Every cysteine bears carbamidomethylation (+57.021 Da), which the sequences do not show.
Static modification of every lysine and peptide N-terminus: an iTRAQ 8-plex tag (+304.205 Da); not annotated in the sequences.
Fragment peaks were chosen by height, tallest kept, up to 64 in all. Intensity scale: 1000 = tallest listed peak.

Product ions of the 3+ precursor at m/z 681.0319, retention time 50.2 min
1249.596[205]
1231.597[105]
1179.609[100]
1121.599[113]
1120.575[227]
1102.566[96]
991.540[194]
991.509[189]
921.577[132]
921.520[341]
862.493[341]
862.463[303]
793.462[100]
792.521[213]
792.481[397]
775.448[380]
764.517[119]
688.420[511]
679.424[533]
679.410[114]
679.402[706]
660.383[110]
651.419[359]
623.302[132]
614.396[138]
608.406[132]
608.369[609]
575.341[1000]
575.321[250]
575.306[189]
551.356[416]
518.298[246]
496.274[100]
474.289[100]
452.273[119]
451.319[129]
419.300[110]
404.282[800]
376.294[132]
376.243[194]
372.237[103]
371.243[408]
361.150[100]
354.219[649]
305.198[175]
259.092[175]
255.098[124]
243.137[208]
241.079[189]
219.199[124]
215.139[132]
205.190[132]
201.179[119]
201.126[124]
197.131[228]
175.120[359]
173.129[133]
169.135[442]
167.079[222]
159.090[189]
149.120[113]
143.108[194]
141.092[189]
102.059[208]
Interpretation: VFGAIEEESSLGFPVR
Posterior probability: 99%
Also possible: none
Share of listed intensity explained: 47%
Bond coverage: 13 of 15
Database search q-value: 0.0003
Source protein: Cysteine--tRNA ligase, cytoplasmic (CARS1, A0ABI7W6C8)
Location: 640-655
Species: Felis catus
Residues whose order the peaks leave open: G12-F13, P14-V15
Annotation:
* 175.120 = y1
* 215.139 = int IE-28
* 243.137 = int IE
* 259.092 = int EE
* 354.219 = y3-17
* 371.243 = y3
* 404.282 = b1
* 496.274 = y9(2+)
* 551.356 = b2
* 575.321 = y5
* 608.369 = b3
* 651.419 = a4
* 679.410 = b4
* 688.420 = y6
* 775.448 = y7
* 792.481 = b5
* 862.463 = y8
* 921.520 = b6
* 991.509 = y9
* 1102.566 = y10-18
* 1120.575 = y10
* 1179.609 = b8
* 1231.597 = y11-18
* 1249.596 = y11

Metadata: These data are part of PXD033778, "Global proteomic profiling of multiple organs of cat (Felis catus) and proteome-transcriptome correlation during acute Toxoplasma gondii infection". Species sampled: Felis catus. Sample details: time: 7 days post-infection. Peptides were generated by digestion with trypsin. The spectra were recorded on TripleTOF 5600.